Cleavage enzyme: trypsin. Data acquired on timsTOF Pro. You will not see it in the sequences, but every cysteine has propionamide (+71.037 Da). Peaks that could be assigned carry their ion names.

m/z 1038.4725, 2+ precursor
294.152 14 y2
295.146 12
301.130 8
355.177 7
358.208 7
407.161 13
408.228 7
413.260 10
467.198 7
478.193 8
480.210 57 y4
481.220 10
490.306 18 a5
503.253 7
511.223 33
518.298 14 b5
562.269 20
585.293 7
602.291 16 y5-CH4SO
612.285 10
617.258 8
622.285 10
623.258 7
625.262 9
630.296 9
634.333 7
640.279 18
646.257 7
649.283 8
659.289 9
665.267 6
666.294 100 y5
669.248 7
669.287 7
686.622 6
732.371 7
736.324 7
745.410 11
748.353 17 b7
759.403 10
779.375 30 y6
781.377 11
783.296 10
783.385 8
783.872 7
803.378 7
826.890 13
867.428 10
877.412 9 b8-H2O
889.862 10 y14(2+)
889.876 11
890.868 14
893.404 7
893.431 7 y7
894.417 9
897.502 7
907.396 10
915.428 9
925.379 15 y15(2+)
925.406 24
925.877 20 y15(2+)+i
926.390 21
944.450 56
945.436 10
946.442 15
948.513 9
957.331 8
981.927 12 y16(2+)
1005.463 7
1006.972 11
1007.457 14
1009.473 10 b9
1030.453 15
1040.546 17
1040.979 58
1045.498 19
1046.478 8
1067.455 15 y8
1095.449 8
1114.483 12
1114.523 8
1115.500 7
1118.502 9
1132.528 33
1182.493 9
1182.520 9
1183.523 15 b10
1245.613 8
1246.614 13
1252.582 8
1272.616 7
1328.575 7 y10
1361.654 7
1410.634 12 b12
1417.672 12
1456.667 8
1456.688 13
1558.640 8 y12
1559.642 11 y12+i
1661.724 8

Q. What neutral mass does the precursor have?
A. 2074.930 Da; that is (m/z − 1.00728) times 2.

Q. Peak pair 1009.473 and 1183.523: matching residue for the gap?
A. Subtraction gives 174.050, which matches the residue mass of cysteine (C) with propionamide (174.046).

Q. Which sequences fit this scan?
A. LLAGYDDFNCNIWDAM(ox)K
Estimated probability: 98%
Competing matches: n/a

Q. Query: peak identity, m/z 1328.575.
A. The signal at m/z 1328.575 corresponds to y10, namely the last 10 residues (FNCNIWDAMK), charge 1+.

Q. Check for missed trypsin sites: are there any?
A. Missed cleavages: none.

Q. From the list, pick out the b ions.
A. b5, b7, b9, b10 and b12.